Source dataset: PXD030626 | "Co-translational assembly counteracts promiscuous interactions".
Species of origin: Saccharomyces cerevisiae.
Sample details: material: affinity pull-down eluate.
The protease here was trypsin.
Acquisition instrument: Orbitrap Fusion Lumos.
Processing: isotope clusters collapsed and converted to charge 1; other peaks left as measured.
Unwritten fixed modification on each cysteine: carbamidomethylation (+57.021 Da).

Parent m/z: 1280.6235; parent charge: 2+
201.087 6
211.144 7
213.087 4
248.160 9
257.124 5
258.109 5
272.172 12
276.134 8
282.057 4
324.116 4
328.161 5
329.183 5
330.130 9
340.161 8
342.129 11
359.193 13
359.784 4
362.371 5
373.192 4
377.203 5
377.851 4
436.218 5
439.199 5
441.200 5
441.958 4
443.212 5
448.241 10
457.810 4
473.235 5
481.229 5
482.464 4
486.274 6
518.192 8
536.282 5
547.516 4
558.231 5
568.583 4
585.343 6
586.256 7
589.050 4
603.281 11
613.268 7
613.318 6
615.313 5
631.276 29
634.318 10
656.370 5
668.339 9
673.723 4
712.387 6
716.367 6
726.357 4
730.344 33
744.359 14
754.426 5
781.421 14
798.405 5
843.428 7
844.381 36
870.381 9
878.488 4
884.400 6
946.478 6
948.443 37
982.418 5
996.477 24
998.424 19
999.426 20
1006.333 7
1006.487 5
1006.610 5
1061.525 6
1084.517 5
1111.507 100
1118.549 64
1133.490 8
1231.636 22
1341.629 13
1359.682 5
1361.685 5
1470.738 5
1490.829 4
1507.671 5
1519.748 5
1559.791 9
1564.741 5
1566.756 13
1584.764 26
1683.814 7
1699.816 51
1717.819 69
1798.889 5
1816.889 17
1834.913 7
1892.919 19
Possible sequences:
  IGMAEEIVPLFQVAW(+31.99)NDAANPDK (prob. 0.85)
Mods: dioxidation on W15; Molecular formula: C114H174N28O37S; Calculated mass: 2559.2315 Da; Precursor error: +0.4 ppm; Share of listed intensity explained: 29%; Bonds covered: 11 of 22; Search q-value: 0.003; From protein: Acetyl-CoA carboxylase (ACC1, Q00955); Protein positions: 1629-1651; Protein's organism: Saccharomyces cerevisiae; Observed mass: 2559.232 Da; Stretches of unproven order: I1-A4, P9-L10, F11-V13, A14-W15, P21-K23
Fragment assignments: 257.124 = int. AAN, 258.109 = int. DAA, 330.130 = int. AEE, 359.193 = y3+, 373.192 = b4+, 443.212 = int. AEEI, 473.235 = y4+, 486.274 = int. PLFQ, 585.343 = int. PLFQV, 603.281 = a6+, 613.268 = b6-H2O+, 615.313 = y6+, 631.276 = b6+, 716.367 = a7+, 726.357 = b7-H2O+, 730.344 = y7+, 744.359 = b7+, 843.428 = b8+, 844.381 = y8+, 1133.490 = y10+, 1507.671 = y13+, 1717.819 = y15+, 1798.889 = y16-H2O+, 1816.889 = y16+